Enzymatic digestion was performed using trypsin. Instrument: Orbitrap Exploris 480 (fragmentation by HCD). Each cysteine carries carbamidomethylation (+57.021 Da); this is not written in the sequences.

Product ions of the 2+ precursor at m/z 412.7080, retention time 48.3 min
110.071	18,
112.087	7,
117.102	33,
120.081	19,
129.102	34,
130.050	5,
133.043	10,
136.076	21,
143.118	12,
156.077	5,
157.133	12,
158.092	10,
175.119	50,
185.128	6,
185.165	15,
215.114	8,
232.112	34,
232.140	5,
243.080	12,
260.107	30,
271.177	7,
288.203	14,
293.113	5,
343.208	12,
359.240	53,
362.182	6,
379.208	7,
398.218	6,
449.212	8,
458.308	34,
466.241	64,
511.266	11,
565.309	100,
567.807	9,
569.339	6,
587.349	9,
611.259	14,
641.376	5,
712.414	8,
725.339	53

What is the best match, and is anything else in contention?
VCVSFGR 99%

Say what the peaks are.
175.12,y_1
232.14,y_2
379.21,y_3
466.24,y_4
565.31,y_5
725.34,y_6
260.11,b_2
158.09,y_1-NH3
215.11,y_2-NH3
362.18,y_3-NH3
449.21,y_4-NH3
232.11,a_2
112.09,Imm-R-NH3
120.08,Imm-F
133.04,Imm-C(cam)

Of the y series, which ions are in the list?
y1, y2, y3, y4, y5 and y6.

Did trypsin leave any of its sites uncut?
The peptide contains none.

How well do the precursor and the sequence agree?
Theoretical m/z 412.7078; mass error +0.5 ppm.

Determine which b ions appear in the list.
b2.